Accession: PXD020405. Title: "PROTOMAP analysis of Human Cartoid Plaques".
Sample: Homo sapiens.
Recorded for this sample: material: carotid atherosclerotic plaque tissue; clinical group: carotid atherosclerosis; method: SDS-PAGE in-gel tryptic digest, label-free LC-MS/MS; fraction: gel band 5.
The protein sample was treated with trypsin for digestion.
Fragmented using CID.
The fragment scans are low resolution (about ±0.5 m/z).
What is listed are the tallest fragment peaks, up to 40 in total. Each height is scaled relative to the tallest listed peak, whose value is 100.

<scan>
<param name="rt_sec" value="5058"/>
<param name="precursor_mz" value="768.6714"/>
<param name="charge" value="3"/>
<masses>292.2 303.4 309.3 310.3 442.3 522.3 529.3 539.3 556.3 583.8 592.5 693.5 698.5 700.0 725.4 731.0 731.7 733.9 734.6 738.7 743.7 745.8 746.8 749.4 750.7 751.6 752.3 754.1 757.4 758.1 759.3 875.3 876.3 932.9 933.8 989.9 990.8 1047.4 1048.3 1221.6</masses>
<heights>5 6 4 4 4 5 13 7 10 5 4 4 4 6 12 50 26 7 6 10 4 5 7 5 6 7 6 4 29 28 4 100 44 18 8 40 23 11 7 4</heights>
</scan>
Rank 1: NPDNDPQGPWC[Propionamide]YTTDPEKR, 70%
Neutral mass: 2302.992 Da
Peak assignments: y2 at 303.4, y4 at 529.3, y9(2+) at 592.5, y11(2+) at 733.9, y14(2+) at 875.3, y15(2+) at 932.9, y16(2+) at 989.9, y17(2+) at 1047.4, y17(3+) at 698.5, y18(3+) at 731.0, b5 at 556.3, b3-H2O at 309.3, b3-NH3 at 310.3, b5-NH3 at 539.3